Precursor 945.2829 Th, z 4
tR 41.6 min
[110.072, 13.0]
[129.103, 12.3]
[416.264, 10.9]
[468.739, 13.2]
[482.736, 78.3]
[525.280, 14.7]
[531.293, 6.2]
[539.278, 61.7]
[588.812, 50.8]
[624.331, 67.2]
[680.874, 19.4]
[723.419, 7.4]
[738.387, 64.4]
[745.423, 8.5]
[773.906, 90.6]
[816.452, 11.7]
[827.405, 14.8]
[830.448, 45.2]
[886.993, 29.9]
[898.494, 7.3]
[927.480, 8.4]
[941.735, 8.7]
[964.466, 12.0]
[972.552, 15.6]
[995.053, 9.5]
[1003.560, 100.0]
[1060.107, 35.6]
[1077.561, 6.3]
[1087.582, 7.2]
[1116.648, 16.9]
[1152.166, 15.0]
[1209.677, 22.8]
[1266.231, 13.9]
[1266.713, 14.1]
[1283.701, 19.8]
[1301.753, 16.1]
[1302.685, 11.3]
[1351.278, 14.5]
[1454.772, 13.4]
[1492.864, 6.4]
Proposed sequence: ANGREAVEHIVALDAILPIVNKGNPVDNLTIDQLR
Confidence: 0.90
PTMs: none
Error: +12.9 ppm
Intensity explained: 89%
Cleavages seen: 18 of 34
Protein: Phosphate-binding protein (pstS, Q728X5)
Peaks accounted for:
- H immonium, 110.072
- y3, 416.264
- b9²⁺, 482.736
- y4, 531.293
- b10²⁺, 539.278
- b11²⁺, 588.812
- b12²⁺, 624.331
- b13²⁺, 680.874
- b14²⁺, 738.387
- y6, 745.423
- b15²⁺, 773.906
- b8, 827.405
- b16²⁺, 830.448
- b17²⁺, 886.993
- y16²⁺, 898.494
- b9, 964.466
- y8, 972.552
- y18-NH3²⁺, 995.053
- y18²⁺, 1003.560
- y19²⁺, 1060.107
- b10, 1077.561
- y9, 1087.582
- y20²⁺, 1116.648
- y21²⁺, 1152.166
- y22²⁺, 1209.677
- y23²⁺, 1266.231
- y11, 1283.701
- y24²⁺, 1301.753
- y25²⁺, 1351.278
- y13, 1454.772

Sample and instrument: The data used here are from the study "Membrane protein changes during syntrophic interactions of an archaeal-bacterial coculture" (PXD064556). The study's record names Nitratidesulfovibrio vulgaris str. Hildenborough and Methanococcus maripaludis S2. The study examines how membrane proteins change when the methanogenic archaeon Methanococcus maripaludis grows in syntrophic coculture with the bacterium Desulfovibrio vulgaris. Monocultures of each partner and cocultures were grown anaerobically in CCMA medium to stationary phase, in 5 biological replicates each, and analysed by label-free proteomics. Sample conditions: material: whole cells; medium: CCMA medium, anaerobic, 37 °C; time: stationary phase. The peptides come from proteins digested with trypsin. Tandem mass spectra were obtained on Orbitrap Exploris 480 by means of HCD fragmentation.